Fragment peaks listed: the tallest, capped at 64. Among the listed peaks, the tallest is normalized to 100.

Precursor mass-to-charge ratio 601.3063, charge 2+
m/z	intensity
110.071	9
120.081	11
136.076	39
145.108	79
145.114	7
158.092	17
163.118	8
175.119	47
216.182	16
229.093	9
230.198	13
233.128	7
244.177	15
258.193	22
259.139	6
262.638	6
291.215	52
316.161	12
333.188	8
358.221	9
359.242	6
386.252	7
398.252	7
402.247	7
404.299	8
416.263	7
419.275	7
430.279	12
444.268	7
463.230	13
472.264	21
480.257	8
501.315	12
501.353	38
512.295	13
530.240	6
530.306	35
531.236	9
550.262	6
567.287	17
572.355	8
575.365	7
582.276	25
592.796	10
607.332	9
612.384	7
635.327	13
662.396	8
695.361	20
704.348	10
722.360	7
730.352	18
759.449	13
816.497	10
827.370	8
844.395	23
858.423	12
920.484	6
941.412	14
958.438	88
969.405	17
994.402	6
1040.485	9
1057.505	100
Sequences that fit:
1. (itraq4)-VNNYSFGTR, probability 99%
Formula: C50[13C]3H80N15[15N]O16
Monoisotopic mass: 1200.6009 Da
Mass error: -2.4 ppm
Cleavages seen: 7 of 8
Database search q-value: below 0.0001
From protein: Ciliary microtubule-associated protein 3 (Cimap3, Q9D9W1)
Residues: 23-31
Taxon: Mus musculus
Measured neutral mass: 1200.598 Da
Fragment matches:
- imm. F, 120.081
- imm. Y, 136.076
- tag ion, 145.108
- y1-NH3, 158.092
- y1, 175.119
- a1, 216.182
- NN internal, 229.093
- b1, 244.177
- y2-NH3, 259.139
- y3-NH3, 316.161
- y3, 333.188
- b2, 358.221
- a3, 444.268
- y4-NH3, 463.230
- b3, 472.264
- y4, 480.257
- y5-NH3, 550.262
- y5, 567.287
- prec-NH3 2+, 592.796
- a4, 607.332
- b4, 635.327
- b5-H2O, 704.348
- b5, 722.360
- y6, 730.352
- y7-NH3, 827.370
- y7, 844.395
- y8-NH3, 941.412
- y8, 958.438

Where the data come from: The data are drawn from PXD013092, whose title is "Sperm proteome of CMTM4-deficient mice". The specimen is from Mus musculus. Experimental condition: material: sperm; itraq mix: Cmtm4 knockout and wild type. Digestion of the proteins employed trypsin. These spectra were measured on Q Exactive.